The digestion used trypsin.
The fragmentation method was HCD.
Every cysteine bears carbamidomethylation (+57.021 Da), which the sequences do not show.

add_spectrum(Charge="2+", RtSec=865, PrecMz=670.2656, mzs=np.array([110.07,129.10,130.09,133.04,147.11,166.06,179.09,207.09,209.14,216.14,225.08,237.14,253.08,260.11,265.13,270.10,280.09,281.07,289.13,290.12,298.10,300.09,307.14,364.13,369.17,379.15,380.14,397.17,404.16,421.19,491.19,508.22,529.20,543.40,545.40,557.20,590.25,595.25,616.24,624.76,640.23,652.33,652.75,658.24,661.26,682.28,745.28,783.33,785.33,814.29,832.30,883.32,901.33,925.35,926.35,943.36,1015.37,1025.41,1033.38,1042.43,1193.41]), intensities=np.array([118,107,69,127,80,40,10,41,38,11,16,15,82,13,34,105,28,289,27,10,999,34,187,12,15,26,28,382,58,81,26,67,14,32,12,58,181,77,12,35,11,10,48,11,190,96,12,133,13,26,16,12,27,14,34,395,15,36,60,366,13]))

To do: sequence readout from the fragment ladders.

The precursor ion (m/z 670.2656, charge 2+) has a neutral mass of 1338.517 Da.

Starting from water plus a proton (19.018), the y series reads from the C-terminus:
y1 147.11: +128.09 = K
y2 307.14: +160.03 = C(+57.02)
y3 421.19: +114.05 = N
y4 508.22: +87.03 = S
y5 595.25: +87.03 = S
y6 682.28: +87.03 = S
y7 783.33: +101.05 = T
y8 943.36: +160.03 = C(+57.02)
y9 1042.43: +99.07 = V
Gap from the last y ion to MH+: 297.09 = tentatively C(+57.02) + H, order unknown

We read the b series from the N-terminus, starting from a proton (1.007):
b2 298.10: +297.09 = tentatively C(+57.02) + H, order unknown
b3 397.17: +99.07 = V
b4 557.20: +160.03 = C(+57.02)
b5 658.24: +101.04 = T
b6 745.28: +87.04 = S
b7 832.30: +87.02 = S
b9 1033.38: +201.08 = tentatively N + S, order unknown
b10 1193.41: +160.03 = C(+57.02)
Step from the last b ion to MH+ less water: 128.10 = K

Together the steps give [297.09 Da]VCTSSSNCK, with each open stretch written as its mass.

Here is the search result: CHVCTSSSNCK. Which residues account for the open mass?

Gap 297.09 -> C(+57.02)H (297.090)
Total: 1338.511 Da calculated, 1338.517 Da from the precursor.

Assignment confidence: 99%
Ions assigned:
110.07 imm H
129.10 y(1)-H2O
130.09 y(1)-NH3
133.04 a(1)
147.11 y(1)
209.14 HV-CO internal
237.14 HV internal
260.11 VC internal
270.10 a(2)
280.09 b(2)-H2O
289.13 y(2)-H2O
290.12 y(2)-NH3
298.10 b(2)
307.14 y(2)
364.13 b(6)-H2O++
369.17 a(3)
379.15 b(3)-H2O
397.17 b(3)
404.16 y(3)-NH3
421.19 y(3)
491.19 y(4)-NH3
508.22 y(4)
529.20 a(4)
557.20 b(4)
590.25 y(10)++
595.25 y(5)
640.23 b(5)-H2O
658.24 b(5)
661.26 precursor-H2O++
682.28 y(6)
745.28 b(6)
783.33 y(7)
814.29 b(7)-H2O
832.30 b(7)
901.33 b(8)-H2O
925.35 y(8)-H2O
943.36 y(8)
1015.37 b(9)-H2O
1025.41 y(9)-NH3
1033.38 b(9)
1042.43 y(9)
1193.41 b(10)